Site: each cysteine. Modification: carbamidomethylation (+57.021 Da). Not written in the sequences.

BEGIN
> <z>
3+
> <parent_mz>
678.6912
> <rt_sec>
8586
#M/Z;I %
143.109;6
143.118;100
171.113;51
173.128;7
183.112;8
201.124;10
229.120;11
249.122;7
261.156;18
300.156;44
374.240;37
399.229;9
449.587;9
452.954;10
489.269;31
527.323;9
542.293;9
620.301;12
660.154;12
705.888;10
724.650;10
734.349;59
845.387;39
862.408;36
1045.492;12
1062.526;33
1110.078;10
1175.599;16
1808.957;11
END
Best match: GIEVLEFALSLQNMDLGGK
Posterior probability: 0.99
PTMs: none
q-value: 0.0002
From protein: Methylmalonate-semialdehyde dehydrogenase (mmsA, Q6MMT9)
Labelled peaks: 143.118 is a2 | 734.349 is y7 | 171.113 is b2 | 300.156 is b3 | 845.387 is y8-NH3 | 374.240 is y4 | 862.408 is y8 | 1062.526 is y10 | 489.269 is y5 | 261.156 is y3 | 1175.599 is y11 | 620.301 is y6 | 1045.492 is y10-NH3 | 229.120 is internal EV | 201.124 is internal LS | 399.229 is b4 | 183.112 is internal LS-H2O | 173.128 is internal LS-CO

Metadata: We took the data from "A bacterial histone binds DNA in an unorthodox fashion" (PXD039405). Experimental condition: organism: Bdellovibrio bacteriovorus; material: cells; extract: whole cell extract; method: Q Exactive, HCD, 120 min gradient. Cleaved with trypsin. Spectra were acquired by HCD fragmentation.